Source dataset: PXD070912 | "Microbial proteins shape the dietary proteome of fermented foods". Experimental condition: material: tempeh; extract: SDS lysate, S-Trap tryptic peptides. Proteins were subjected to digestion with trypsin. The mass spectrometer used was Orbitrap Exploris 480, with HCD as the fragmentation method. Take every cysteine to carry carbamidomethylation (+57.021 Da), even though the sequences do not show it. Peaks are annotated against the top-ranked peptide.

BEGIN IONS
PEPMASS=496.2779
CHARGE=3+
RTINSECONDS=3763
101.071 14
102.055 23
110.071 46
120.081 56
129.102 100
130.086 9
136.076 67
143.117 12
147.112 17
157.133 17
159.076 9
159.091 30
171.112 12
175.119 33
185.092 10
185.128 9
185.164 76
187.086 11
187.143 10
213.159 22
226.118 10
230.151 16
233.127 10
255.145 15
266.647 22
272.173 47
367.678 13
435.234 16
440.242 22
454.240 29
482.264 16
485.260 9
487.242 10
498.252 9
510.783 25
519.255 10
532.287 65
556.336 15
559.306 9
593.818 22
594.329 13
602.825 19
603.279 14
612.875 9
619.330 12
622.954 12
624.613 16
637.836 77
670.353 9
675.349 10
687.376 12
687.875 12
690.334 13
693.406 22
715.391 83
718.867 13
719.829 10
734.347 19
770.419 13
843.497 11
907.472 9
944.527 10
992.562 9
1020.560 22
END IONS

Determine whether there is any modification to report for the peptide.
Modifications to report: none.

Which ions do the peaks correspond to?
imm. W	159.09
y1	175.12
a2	185.16
b2	213.16
y4-H2O	487.24
y10²⁺	594.33
b11-H2O²⁺	619.33
y11²⁺	637.84
y12²⁺	687.38
y12²⁺ iso1	687.88
y6	715.39
y7	843.50
y8	944.53

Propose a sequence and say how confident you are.
* LVSGWTKPICIGR | 99%